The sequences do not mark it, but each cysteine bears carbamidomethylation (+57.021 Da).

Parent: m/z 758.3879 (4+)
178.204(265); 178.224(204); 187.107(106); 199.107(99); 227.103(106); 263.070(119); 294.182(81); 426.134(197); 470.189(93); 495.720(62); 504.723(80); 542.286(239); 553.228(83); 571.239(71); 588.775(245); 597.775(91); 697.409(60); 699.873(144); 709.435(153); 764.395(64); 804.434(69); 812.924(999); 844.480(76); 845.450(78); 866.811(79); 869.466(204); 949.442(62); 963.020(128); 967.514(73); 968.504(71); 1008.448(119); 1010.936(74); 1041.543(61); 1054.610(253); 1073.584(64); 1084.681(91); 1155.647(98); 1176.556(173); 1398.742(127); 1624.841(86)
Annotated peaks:
294.182 → y2
697.409 → y5
844.480 → y6
1054.610 → y8
1155.647 → y9
1398.742 → y12
699.873 → y12++
764.395 → y13++
1624.841 → y14
812.924 → y14++
542.286 → y14+++
869.466 → y15++
263.070 → b2
426.134 → b3
1008.448 → b8
504.723 → b8++
597.775 → b10++
495.720 → b8-H2O++
588.775 → b10-H2O++
187.107 → internal-VS
199.107 → internal-TP
227.103 → internal-PE
470.189 → internal-PEGGE
571.239 → internal-PEGGET
Best hit: M[Oxidation]DYPKQTQVSVLPEGGETPLFKQFFK
Conf.: very strong, 99%
PTMs: oxidation on M1 | Molecular formula: C140H212N32O41S | Theoretical neutral mass: 3029.5208 Da | Precursor mass error: +0.5 ppm | Bonds covered: 13 of 25 | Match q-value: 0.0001 | Precursor neutral mass: 3029.522 Da | Order taken from the database: M1-D2, P4-Q8, V9-S10, G15-E17, P19-L20, K22-F24, F25-K26

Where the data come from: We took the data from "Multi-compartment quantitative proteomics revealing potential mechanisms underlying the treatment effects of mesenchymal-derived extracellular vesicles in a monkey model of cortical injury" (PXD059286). Taxon: Macaca mulatta. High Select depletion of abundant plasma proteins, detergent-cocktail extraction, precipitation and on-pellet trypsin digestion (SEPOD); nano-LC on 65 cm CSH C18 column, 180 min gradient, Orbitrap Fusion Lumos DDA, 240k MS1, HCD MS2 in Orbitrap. The sample: material: depleted plasma; health: cortical injury of primary motor cortex; time: 14 days after injury (before second infusion). The digestion used trypsin. Fragmentation was carried out by HCD, with Orbitrap Fusion Lumos as the instrument.